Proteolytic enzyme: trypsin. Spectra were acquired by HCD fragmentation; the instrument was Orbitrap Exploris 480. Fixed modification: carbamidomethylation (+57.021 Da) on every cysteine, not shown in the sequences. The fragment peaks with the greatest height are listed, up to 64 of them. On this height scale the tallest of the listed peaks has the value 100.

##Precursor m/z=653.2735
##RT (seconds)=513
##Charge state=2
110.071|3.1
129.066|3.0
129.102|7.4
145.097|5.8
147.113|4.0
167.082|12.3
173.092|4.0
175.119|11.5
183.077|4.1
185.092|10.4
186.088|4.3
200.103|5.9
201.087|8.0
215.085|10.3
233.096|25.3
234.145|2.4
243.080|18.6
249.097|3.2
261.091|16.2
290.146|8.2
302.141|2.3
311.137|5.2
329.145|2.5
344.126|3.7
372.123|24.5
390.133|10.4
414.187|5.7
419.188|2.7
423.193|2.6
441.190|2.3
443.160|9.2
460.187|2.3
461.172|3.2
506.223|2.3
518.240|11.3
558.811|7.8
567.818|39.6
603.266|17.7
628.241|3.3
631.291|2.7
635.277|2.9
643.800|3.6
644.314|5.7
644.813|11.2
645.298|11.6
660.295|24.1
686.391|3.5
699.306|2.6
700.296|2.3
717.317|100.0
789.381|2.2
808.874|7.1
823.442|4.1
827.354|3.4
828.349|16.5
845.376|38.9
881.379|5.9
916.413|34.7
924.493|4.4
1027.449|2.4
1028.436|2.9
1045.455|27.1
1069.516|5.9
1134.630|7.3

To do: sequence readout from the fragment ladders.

In neutral form, the 2+ precursor at m/z 653.2735 has a mass of 1304.532 Da.

y series, reading in from the C-terminus, initial value water plus a proton (19.018):
y1 175.119: +156.101 = R
y2 290.146: +115.027 = D
y3 419.188: +129.042 = E
y4 506.223: +87.035 = S
y6 660.295: +154.072 = tentatively G + P, order unknown
y7 717.317: +57.022 = G
y8 845.376: +128.059 = Q
y9 916.413: +71.037 = A
y10 1045.455: +129.042 = E
MH+ exceeds the last y ion by 260.08, corresponding to tentatively E + M, order unknown

The b ladder begins at 1.007 (a proton) and is read from the N-terminus:
b2 261.091: +260.084 = tentatively E + M, order unknown
b3 390.133: +129.042 = E
b4 461.172: +71.039 = A

Putting the steps together: (260.084 Da)EAQG(154.072 Da)SEDR. This is not a full sequence.

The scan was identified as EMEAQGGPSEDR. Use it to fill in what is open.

The gap of 260.084 is EM, calculated 260.083.
The gap of 154.072 is GP, calculated 154.074.
Its calculated mass is 1304.530 Da, and the precursor gives 1304.532.

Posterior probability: 99%
Peak labels:
internal PS-H2O: 167.082
internal EA-CO: 173.092
y1: 175.119
internal EA-H2O: 183.077
internal PS: 185.092
internal QG: 186.088
internal AQ: 200.103
internal EA: 201.087
a2: 233.096
b2-H2O: 243.080
b2: 261.091
y2: 290.146
internal EAQ-H2O: 311.137
internal EAQ: 329.145
b3-H2O: 372.123
b3: 390.133
y8-H2O^2: 414.187
y3: 419.188
y8^2: 423.193
b4-H2O: 443.160
internal MEAQ: 460.187
b4: 461.172
y4: 506.223
b6-H2O: 628.241
y6: 660.295
y7-H2O: 699.306
y7-NH3: 700.296
y7: 717.317
y8-NH3: 828.349
y8: 845.376
y9: 916.413
y10-H2O: 1027.449
y10-NH3: 1028.436
y10: 1045.455